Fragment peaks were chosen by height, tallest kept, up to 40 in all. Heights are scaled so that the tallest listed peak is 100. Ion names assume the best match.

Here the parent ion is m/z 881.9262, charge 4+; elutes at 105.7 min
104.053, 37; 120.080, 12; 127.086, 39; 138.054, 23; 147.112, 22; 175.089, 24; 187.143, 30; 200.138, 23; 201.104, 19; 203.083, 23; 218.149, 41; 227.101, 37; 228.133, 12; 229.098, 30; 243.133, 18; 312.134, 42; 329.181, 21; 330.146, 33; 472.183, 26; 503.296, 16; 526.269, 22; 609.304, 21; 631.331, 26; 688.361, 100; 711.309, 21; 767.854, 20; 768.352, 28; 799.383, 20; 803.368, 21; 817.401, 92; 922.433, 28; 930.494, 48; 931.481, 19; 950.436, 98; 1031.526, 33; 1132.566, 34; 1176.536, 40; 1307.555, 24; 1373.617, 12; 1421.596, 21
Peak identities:
mz,ion
147.112,y(1) +K
218.149,y(2) +A
631.331,y(6)
688.361,y(7) +G
817.401,y(8) +E
930.494,y(9) +L
1031.526,y(10) +T
1132.566,y(11) +T
931.481,y(18)^2+
203.083,b(2) +AM
803.368,b(7)
950.436,b(8) +F
1176.536,b(10) +PE
1307.555,b(11) +M
1421.596,b(12) +N
711.309,b(12)^2+
767.854,b(13)^2+ +L
200.138,y(2)-H2O
329.181,y(3)-H2O
799.383,y(8)-H2O
175.089,a(2)
201.104,int(PM-CO)
227.101,int(PE)
228.133,int(NL)
229.098,int(PM)
243.133,int(LE)
312.134,int(TPM-H2O)
330.146,int(TPM)
472.183,int(PEMN)
104.053,immonium M
120.080,immonium F
768.352,b(13)^2+ M+1
Peptide candidates:
1. AMTVDREFPEMNLESVTPMTLTTLEGGNLEAK 99%
Mods: none | Molecular formula: C150H246N38O53S3 | Precursor mass error: -3.6 ppm | Intensity explained: 85% | Cleavages seen: 16 of 31 | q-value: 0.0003 | Observed mass: 3523.676 Da | Order not shown by the fragments: A1-M2, T3-E7, P9-E10, S15-L21, G27-E30

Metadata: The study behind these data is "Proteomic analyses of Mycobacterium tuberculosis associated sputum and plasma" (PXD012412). Species in the dataset: Mycobacterium tuberculosis and Homo sapiens. Experimental condition: extract: FASP tryptic digest. The digest was prepared with trypsin. Peptides were fragmented with HCD and the spectra were recorded on Q Exactive.